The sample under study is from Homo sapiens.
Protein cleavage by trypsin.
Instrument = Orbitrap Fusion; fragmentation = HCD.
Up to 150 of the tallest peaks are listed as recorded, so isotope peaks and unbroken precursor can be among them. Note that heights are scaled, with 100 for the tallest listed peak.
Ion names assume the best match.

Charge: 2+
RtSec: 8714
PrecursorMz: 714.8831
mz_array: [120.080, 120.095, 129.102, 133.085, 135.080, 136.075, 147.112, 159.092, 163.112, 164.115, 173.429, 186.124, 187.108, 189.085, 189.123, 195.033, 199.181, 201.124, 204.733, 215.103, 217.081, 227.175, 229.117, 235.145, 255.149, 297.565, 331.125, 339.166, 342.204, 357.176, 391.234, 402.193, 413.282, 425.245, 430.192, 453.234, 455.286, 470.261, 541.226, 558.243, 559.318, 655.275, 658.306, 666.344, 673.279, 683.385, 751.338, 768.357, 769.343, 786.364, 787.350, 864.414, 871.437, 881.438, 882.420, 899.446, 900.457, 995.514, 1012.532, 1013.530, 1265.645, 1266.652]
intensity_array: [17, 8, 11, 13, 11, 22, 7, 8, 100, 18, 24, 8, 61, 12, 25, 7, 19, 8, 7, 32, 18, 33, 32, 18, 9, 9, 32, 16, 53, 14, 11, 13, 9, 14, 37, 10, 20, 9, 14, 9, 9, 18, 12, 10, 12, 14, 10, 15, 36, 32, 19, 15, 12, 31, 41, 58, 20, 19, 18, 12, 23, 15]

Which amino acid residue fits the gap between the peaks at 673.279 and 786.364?
They sit 113.085 apart, and that matches leucine or isoleucine (L/I) (residue mass 113.084).

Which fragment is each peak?
189.123	y2
217.081	b2
331.125	b3
430.192	b4
673.279	b6
786.364	b7
899.446	b8
1012.532	b9
541.226	b5-NH3
768.357	b7-H2O
769.343	b7-NH3
881.438	b8-H2O
882.420	b8-NH3
995.514	b9-NH3
189.085	a2
342.204	internal DLL
357.176	internal QDL
455.286	internal DLLL
470.261	internal QDLL
900.457	b8 13C
1013.530	b9 13C

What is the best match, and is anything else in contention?
- SENVQDLLLLDVA	very strong

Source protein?
Heat shock 70 kDa protein 1A (HSPA1A, P0DMV8), residues 385 to 397.

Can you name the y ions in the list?
y2.